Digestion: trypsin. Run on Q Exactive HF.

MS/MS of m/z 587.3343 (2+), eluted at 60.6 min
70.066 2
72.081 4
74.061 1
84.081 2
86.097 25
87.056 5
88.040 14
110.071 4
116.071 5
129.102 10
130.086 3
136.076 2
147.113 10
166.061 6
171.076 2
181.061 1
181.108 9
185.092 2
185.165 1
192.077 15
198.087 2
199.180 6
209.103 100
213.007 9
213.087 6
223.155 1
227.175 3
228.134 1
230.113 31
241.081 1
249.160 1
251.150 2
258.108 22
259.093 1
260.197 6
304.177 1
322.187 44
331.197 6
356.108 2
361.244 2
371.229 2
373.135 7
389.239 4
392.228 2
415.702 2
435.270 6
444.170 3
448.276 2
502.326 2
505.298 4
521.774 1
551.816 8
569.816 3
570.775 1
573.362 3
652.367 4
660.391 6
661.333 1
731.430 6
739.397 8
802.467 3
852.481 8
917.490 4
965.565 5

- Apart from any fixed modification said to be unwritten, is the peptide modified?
  The answer is no.

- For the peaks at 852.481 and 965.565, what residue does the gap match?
  Difference 113.084, in line with leucine or isoleucine (L/I) (residue mass 113.084).

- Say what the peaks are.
  147.113 (y1 +K) | 260.197 (y2 +L) | 361.244 (y3 +T) | 448.276 (y4 +S) | 505.298 (y5 +G) | 652.367 (y6 +F) | 739.397 (y7 +S) | 852.481 (y8 +L) | 965.565 (y9 +I) | 551.816 (y10(2+) +H) | 209.103 (b2 +AH) | 322.187 (b3 +I) | 435.270 (b4 +L) | 129.102 (y1-H2O) | 130.086 (y1-NH3) | 304.177 (b3-H2O) | 181.108 (a2) | 199.180 (internal IL-CO) | 223.155 (internal HI-CO) | 227.175 (internal IL) | 251.150 (internal HI) | 74.061 (imm. T) | 84.081 (imm. K-NH3) | 86.097 (imm. L/I) | 110.071 (imm. H)

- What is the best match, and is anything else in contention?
  AHILSFGSTLK (high, 99%)

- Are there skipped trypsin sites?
  None.

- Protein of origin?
  Glycogen debranching enzyme (CNAG_04879, J9VS96), residues 1167 to 1177.